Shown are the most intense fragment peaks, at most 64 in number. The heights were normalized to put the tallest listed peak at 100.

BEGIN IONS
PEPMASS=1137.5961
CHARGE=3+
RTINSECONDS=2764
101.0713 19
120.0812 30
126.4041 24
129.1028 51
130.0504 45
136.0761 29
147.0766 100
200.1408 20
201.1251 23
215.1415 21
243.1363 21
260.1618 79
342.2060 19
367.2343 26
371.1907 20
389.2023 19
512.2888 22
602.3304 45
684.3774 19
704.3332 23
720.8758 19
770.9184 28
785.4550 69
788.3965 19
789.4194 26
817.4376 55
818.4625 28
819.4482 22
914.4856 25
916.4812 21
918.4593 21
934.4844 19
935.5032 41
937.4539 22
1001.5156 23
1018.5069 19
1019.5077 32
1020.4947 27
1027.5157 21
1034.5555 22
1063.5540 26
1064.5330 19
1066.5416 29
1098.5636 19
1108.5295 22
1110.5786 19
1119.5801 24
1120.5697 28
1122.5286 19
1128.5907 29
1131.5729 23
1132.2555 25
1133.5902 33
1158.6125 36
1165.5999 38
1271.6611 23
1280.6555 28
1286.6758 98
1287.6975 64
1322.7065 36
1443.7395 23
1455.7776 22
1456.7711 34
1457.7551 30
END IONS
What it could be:
#1 TAISGKVQPEFGAPGVISFTTPASYTTTLVELQ | 0.90
Chemical formula: C155H244N36O50 | Source protein: Flagellin (flaB1, Q6LWP3) | Organism: Methanococcus maripaludis | Observed mass: 3409.766 Da
Matched peaks:
101.07  imm(Q)
120.08  imm(F)
130.05  y1-17
136.08  imm(Y)
147.08  y1
243.14  y2-17
260.16  y2
367.23  int(PGVI)
371.19  y3-18
389.20  y3
720.88  b15^2+
785.46  b8
935.50  b19-17^2+
1120.57  b23-17^2+
1131.57  prec-18^3+
1158.61  b11
1286.68  b13
1322.71  y12

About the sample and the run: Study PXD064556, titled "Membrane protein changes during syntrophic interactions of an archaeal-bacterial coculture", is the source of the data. Organisms in this study: Nitratidesulfovibrio vulgaris str. Hildenborough and Methanococcus maripaludis S2. Sample details: treatment: monoculture; material: whole cells; medium: CCMA medium, anaerobic, 37 °C; time: stationary phase. Enzyme used for proteolysis: trypsin. Fragmentation was carried out by HCD, with Orbitrap Exploris 480 as the instrument.